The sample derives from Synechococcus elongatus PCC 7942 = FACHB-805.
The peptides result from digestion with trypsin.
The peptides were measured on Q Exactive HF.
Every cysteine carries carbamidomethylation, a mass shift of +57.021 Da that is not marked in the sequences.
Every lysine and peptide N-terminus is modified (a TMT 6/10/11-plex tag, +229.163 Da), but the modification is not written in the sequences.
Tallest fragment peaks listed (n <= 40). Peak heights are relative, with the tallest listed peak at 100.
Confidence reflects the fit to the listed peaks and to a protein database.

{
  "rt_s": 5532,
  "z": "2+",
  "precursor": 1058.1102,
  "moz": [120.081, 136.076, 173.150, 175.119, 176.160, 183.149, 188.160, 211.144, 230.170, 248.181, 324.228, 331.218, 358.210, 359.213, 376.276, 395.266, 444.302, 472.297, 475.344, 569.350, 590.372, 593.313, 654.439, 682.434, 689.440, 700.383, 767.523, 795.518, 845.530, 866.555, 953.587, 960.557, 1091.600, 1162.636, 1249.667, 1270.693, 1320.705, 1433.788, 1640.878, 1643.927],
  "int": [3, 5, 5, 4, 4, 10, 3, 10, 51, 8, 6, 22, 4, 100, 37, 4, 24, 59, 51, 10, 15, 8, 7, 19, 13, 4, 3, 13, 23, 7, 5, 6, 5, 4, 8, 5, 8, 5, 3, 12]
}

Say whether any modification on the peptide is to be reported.
No, none.

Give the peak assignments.
183.149,IP-28 internal
211.144,IP internal
230.170,intact tag
324.228,IPI internal
331.218,a1
359.213,b1
376.276,y1
395.266,PILA internal
444.302,a2
472.297,b2
475.344,y2
569.350,b3
590.372,y3
654.439,a4
682.434,b4
689.440,y4
767.523,a5
795.518,b5
845.530,y6
866.555,b6
953.587,b7
960.557,y7
1091.600,y8
1162.636,y9
1249.667,y10
1270.693,b10
1320.705,y11
1433.788,y12
1640.878,b14
1643.927,y14

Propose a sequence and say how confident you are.
1) EIPILASAMDGVVDVK, probability 99%